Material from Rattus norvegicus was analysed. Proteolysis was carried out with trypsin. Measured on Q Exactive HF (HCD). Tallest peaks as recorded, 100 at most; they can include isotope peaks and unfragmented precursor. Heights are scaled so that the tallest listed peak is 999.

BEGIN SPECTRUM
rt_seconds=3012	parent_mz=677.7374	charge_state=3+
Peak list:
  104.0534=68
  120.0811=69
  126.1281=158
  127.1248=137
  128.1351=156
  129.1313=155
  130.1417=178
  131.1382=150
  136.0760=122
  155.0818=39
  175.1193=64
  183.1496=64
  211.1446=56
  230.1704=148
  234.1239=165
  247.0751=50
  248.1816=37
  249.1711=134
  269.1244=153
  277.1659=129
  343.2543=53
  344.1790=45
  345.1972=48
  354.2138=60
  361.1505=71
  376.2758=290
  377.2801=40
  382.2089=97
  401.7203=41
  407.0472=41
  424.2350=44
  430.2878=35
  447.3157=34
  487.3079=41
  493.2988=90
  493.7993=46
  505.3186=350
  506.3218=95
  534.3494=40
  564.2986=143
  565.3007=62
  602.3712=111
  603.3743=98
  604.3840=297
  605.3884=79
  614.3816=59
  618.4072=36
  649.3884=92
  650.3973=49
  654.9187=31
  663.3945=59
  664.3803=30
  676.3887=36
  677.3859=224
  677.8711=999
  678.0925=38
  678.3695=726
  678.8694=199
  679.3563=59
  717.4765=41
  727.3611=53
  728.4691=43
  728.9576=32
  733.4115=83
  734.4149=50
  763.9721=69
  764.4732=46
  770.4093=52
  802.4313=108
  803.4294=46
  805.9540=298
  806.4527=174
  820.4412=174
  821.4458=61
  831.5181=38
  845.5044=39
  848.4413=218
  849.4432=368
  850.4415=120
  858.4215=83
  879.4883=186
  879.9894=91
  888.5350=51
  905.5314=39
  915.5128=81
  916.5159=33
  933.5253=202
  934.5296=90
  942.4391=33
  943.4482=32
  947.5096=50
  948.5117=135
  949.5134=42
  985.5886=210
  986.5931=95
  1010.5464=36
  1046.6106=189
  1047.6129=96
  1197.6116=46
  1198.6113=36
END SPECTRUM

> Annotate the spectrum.
376.2758,y1
505.3186,y2
604.3840,y3
717.4765,y4
831.5181,y5
888.5350,y6
985.5886,y7
493.2988,y7^2
733.4115,b4
820.4412,b5
933.5253,b6
1046.6106,b7
487.3079,y2-H2O
802.4313,b5-H2O
915.5128,b6-H2O
905.5314,a6
269.1244,PGN internal
382.2089,LPGN internal
120.0811,immonium F
230.1704,cleaved tag
126.1281,tag reporter
127.1248,tag reporter
128.1351,tag reporter
129.1313,tag reporter
130.1417,tag reporter
131.1382,tag reporter
377.2801,y1+i
493.7993,y7^2+i
506.3218,y2+i
605.3884,y3+i
734.4149,b4+i
803.4294,b5-H2O+i
821.4458,b5+i
916.5159,b6-H2O+i
934.5296,b6+i
986.5931,y7+i
1047.6129,b7+i

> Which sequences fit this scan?
[TMT6plex]-QFVESLLPGNLVEK[TMT6plex] [0.99]